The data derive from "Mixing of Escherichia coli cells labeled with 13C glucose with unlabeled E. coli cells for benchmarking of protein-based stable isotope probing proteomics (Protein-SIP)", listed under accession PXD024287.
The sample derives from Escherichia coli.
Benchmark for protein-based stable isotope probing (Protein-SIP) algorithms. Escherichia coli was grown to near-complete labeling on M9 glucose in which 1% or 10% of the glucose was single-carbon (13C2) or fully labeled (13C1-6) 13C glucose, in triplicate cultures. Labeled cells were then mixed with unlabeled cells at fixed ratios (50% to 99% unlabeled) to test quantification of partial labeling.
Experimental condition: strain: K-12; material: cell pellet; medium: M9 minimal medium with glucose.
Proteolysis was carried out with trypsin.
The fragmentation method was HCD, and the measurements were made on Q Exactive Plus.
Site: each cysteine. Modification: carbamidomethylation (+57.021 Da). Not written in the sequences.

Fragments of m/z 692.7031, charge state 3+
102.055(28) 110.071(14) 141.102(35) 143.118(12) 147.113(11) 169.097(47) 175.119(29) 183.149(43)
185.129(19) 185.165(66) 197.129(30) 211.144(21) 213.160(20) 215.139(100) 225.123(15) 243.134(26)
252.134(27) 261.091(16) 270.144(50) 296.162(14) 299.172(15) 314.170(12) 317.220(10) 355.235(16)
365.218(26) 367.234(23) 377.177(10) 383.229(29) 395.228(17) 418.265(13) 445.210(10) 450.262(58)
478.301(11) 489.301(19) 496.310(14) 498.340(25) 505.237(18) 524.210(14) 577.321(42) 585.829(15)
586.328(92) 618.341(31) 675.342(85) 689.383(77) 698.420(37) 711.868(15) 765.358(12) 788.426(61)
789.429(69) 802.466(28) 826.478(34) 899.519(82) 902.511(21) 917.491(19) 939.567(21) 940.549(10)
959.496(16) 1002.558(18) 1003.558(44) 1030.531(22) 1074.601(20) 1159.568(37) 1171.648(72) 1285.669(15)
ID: ELAVQIHADAEPLAEATGLK - confident, 99%
Mods: none
Calculated monoisotopic mass: 2075.0899 Da
Precursor mass error: -1.2 ppm
Explained intensity: 35%
Species: Escherichia coli
Measured neutral mass: 2075.087 Da
Order taken from the database: E1-L2, V4-I6, A8-E11, G18-L19
Ion assignments: a1 at 102.055 | Imm-H at 110.071 | y1 at 147.113 | a2 at 215.139 | b2-18 at 225.123 | b2 at 243.134 | b3-18 at 296.162 | internal AVQ at 299.172 | b3 at 314.170 | y3 at 317.220 | b4-18 at 395.228 | y4 at 418.265 | y9(2+) at 450.262 | y5 at 489.301 | y6 at 618.341 | y7 at 689.383 | y14(2+) at 711.868 | y8 at 802.466 | y9 at 899.519 | y18(2+) at 917.491 | b9-18 at 959.496 | b10-18 at 1030.531 | b11-18 at 1159.568 | y13 at 1285.669
Probably mixed in: VIPATILGIQSDR [z=2] - y1 at 175.119 | b2 at 213.160 | y3 at 377.177 | y4 at 505.237 | y6 at 675.342 | y7 at 788.426 | y9 at 1002.558